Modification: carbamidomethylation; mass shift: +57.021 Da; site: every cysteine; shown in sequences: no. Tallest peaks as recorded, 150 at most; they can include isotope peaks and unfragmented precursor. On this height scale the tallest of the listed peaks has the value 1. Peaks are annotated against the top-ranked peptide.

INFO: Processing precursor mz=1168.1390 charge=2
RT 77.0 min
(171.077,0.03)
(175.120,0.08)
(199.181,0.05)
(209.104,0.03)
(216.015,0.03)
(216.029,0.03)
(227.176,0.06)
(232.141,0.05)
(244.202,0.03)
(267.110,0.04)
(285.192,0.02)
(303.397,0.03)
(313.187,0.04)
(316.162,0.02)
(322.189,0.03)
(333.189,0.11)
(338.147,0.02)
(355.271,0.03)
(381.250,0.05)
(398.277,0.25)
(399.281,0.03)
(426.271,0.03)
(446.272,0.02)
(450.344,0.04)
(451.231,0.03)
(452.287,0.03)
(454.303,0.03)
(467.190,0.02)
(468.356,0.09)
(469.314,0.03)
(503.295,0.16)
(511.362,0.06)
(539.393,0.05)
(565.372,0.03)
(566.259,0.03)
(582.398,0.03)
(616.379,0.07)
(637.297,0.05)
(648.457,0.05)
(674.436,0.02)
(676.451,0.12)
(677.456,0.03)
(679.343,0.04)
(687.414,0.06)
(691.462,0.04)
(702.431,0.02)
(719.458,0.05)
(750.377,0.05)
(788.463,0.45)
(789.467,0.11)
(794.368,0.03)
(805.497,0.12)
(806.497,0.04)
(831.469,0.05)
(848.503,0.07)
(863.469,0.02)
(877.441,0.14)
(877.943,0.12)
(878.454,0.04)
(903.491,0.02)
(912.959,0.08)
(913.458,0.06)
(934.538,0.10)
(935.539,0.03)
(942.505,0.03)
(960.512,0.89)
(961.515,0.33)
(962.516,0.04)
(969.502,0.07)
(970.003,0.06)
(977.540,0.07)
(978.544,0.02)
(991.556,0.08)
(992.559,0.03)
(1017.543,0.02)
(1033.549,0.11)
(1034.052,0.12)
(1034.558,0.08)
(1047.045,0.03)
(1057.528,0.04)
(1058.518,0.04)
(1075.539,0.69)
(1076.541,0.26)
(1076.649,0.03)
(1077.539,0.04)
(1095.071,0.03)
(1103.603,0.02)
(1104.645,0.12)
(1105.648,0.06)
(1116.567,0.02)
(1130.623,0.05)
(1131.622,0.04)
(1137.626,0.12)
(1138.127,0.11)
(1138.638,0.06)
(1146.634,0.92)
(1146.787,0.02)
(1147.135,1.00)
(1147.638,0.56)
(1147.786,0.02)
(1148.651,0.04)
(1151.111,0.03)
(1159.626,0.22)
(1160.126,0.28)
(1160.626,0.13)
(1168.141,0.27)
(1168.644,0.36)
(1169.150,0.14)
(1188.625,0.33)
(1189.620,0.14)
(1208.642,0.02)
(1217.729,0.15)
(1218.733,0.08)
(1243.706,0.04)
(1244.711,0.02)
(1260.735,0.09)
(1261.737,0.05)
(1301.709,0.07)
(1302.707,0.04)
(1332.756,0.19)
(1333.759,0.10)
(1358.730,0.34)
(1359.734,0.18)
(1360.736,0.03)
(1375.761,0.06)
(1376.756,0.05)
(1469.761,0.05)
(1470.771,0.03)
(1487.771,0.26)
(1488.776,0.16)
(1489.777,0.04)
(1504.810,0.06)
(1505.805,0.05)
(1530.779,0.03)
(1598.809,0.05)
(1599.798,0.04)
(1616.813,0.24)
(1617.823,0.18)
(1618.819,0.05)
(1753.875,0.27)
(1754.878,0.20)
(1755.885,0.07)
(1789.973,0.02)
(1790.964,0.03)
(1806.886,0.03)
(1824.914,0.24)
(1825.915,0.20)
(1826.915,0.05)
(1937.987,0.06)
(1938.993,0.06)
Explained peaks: -
Proposed sequence: no reliable match
Observed mass: 2334.263 Da

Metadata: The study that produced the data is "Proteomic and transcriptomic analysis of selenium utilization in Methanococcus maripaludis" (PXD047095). Sample from Methanococcus maripaludis. Sample details: strain: JJ (DSM 2067); genome: CP026606; material: cells; medium: McSe medium. Protein cleavage by trypsin. Acquisition: HCD on Q Exactive.